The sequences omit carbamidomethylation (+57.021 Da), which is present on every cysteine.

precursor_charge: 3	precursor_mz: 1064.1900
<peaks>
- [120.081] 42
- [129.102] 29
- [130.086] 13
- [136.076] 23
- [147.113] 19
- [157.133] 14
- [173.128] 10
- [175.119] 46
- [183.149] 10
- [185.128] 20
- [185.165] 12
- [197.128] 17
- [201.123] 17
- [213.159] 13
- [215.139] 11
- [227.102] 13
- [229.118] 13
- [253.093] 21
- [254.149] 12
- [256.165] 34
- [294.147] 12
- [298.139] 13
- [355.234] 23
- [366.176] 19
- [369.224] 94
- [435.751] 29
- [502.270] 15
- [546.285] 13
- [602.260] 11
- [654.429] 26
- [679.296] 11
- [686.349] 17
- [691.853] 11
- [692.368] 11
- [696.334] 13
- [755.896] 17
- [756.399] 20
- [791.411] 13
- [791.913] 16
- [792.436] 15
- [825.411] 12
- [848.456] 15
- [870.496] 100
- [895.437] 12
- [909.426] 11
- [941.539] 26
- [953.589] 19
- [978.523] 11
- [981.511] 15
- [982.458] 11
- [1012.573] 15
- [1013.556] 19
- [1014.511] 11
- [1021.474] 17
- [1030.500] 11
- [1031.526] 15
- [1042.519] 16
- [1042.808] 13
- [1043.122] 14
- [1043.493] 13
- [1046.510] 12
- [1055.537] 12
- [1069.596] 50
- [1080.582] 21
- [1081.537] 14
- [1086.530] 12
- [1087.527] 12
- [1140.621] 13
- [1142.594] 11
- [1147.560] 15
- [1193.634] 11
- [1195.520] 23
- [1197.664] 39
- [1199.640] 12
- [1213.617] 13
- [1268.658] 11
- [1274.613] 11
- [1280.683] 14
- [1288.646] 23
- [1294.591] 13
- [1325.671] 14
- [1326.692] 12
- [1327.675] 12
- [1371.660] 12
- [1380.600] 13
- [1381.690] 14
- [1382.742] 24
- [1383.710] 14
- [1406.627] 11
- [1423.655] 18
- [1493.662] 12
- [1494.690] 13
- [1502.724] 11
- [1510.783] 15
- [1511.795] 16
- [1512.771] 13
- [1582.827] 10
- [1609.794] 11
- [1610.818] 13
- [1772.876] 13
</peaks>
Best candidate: ASACLDELSCEFLLAGAGGAGAGAAPGPHLPPR [highly likely, 90%]
Modifications: only the fixed ones
Calculated mass: 3189.5336 Da
Precursor mass error: +4.6 ppm
Share of listed intensity explained: 34%
Bond coverage: 11 of 32
Annotation:
- 870.496: y8
- 369.224: y3
- 1069.596: y11
- 175.119: y1
- 120.081: imm F
- 1197.664: y13
- 435.751: y8^2
- 941.539: y9
- 1382.742: y16
- 355.234: internal LLAG
- 756.399: y18^2 M+1
- 755.896: y18^2
- 1511.795: y18 M+1
- 791.913: y19^2 M+1
- 1510.783: y18
- 1012.573: y10
- 1213.617: y26-H2O^2
- 1140.621: y12
- 791.411: y19^2

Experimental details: The sample was obtained from Homo sapiens. Sample conditions: run type: fraction series; strain: HEK293; material: cells; dose: 250 µg peptide; fraction: 03. Fragmentation | HCD.